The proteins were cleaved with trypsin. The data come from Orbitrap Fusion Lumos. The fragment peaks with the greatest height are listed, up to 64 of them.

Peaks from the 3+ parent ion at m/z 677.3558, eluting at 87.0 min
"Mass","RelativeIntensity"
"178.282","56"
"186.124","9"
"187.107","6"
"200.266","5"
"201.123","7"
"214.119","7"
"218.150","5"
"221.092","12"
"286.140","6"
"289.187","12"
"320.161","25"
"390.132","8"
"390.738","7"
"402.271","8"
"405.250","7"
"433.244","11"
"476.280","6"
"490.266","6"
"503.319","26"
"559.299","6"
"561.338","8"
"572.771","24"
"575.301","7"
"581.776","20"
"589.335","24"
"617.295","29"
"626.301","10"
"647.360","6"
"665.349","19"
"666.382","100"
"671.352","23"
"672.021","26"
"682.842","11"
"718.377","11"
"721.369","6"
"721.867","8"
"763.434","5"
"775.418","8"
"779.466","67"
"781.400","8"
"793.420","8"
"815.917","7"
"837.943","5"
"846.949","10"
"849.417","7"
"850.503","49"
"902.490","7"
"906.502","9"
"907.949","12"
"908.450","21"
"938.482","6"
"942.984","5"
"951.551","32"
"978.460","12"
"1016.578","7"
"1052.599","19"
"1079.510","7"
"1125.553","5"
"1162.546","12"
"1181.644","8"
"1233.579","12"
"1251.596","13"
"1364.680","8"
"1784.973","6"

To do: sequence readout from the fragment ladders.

The neutral mass calculated from the precursor m/z 677.3558 and charge 3+ is 2029.046 Da.

Stepping through the y ions from the C-terminus, beginning from water plus a proton (19.018):
y2 218.150: +199.132 = a gap, perhaps A + K
y3 289.187: +71.037 = A
y4 402.271: +113.084 = L/I
y5 503.319: +101.048 = T
y6 666.382: +163.063 = Y
y7 779.466: +113.084 = L/I
y8 850.503: +71.037 = A
y9 951.551: +101.048 = T
y10 1052.599: +101.048 = T
y11 1181.644: +129.045 = E
Remaining mass between the last y ion and MH+: 848.41 = residues left unassigned

b series, reading in from the N-terminus, initial value a proton (1.007):
b2 221.092: +220.085 = a gap, perhaps G + Y
b3 320.161: +99.069 = V
b4 433.244: +113.083 = L/I
b5 490.266: +57.022 = G
b6 589.335: +99.069 = V
b7 718.377: +129.042 = E
b8 849.417: +131.040 = M
b9 978.460: +129.043 = E
b10 1079.510: +101.050 = T
b12 1251.596: +172.086 = a gap, perhaps A + T
b13 1364.680: +113.084 = L/I

That gives [220.085 Da]VLGVEMETTALYTLA[199.132 Da]; these steps do not settle the rest. Each L may be isoleucine.

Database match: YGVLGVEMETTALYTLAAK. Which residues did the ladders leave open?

220.085 = YG (calculated 220.085)
199.132 = AK (calculated 199.132)
Total: 2029.044 Da calculated, 2029.046 Da from the precursor.

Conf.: 99%
Interpreted peaks: 218.150: y2 | 289.187: y3 | 402.271: y4 | 503.319: y5 | 666.382: y6 | 779.466: y7 | 850.503: y8 | 951.551: y9 | 476.280: y9(2+) | 1052.599: y10 | 1181.644: y11 | 721.369: y13(2+) | 221.092: b2 | 320.161: b3 | 433.244: b4 | 490.266: b5 | 589.335: b6 | 718.377: b7 | 849.417: b8 | 978.460: b9 | 1079.510: b10 | 1251.596: b12 | 1364.680: b13 | 201.123: y2-NH3 | 846.949: y16-H2O(2+) | 1162.546: b11-H2O | 1233.579: b12-H2O | 405.250: a4 | 561.338: a6 | 671.352: parent-H2O(3+) | 286.140: GVE internal | 390.132: EME internal | 721.867: y13(2+) isotope